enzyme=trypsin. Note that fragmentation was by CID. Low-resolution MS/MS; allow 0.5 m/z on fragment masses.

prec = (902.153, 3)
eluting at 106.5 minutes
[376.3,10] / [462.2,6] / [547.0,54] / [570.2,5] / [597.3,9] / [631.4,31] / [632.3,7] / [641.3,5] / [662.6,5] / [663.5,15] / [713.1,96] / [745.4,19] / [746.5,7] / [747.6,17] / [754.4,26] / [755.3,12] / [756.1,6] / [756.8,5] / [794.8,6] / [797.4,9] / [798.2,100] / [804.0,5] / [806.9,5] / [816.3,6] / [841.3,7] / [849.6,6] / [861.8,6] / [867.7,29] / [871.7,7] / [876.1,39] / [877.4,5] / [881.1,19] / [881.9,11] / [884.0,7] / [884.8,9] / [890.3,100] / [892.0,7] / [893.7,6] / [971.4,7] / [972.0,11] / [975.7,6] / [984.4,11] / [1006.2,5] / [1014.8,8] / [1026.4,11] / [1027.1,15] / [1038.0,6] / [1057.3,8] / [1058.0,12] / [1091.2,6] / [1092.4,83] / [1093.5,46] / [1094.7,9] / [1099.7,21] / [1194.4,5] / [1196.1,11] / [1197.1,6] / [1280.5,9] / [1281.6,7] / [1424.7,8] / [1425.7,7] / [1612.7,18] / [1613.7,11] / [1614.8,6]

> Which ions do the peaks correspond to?
376.3 = y1, 547.0 = y8^2+, 570.2 = b3, 597.3 = y9^2+, 631.4 = y4, 632.3 = y4 13C, 641.3 = b4, 663.5 = b10^2+, 713.1 = b11^2+, 745.4 = y5, 746.5 = y5 13C, 754.4 = b5, 755.3 = b5 13C, 798.2 = b13-18^2+, 806.9 = b13^2+, 890.3 = b15-18^2+ or y6-18, 971.4 = b16-18^2+, 975.7 = y16^2+, 984.4 = b7, 1092.4 = y8, 1093.5 = y8 13C, 1099.7 = b8, 1280.5 = y10, 1281.6 = y10 13C, 1424.7 = b11, 1425.7 = b11 13C, 1612.7 = b13, 1613.7 = b13 13C

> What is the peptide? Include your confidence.
(+229.16)-NLLAITEDPEVSTPSYNPSAK(+229.16)
Assignment confidence: 99%
Also possible: none

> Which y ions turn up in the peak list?
y1, y4, y5, y8, y9, y10 and y16.

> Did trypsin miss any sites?
No missed cleavages.

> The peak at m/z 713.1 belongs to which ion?
mz=713.1; ion=b11^2+; description=the first 11 residues (NLLAITEDPEV), charge 2+